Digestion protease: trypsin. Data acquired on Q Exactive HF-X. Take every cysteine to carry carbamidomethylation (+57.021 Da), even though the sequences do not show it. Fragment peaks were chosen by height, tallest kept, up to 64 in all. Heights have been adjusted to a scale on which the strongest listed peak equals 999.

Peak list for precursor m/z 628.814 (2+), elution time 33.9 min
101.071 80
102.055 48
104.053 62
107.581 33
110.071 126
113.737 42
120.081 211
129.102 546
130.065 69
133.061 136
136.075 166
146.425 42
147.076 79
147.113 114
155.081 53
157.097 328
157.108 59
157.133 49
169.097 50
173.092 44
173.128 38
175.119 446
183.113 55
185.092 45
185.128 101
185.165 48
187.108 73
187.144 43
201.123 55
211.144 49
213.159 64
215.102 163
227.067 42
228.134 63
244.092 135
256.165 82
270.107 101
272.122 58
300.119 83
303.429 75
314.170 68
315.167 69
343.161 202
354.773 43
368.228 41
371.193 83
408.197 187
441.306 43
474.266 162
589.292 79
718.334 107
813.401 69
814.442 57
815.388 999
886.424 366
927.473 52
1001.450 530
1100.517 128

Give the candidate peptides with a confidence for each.
* GVVDAPEDALDR (0.90)

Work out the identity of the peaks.
815.39	y7
129.10	a2
1001.45	y9
175.12	y1
886.42	y8
157.10	b2
408.20	y7++
215.10	internal VD
474.27	y4
1100.52	y10
718.33	y6
185.13	internal AL
371.19	b4
256.17	b3
589.29	y5
187.11	internal VD-CO
314.17	internal VVD
157.11	y1-H2O
169.10	internal AP
157.13	internal AL-CO
102.06	imm E

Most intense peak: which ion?
That peak, m/z 815.388, is y7: the last 7 residues (PEDALDR), charge 1+.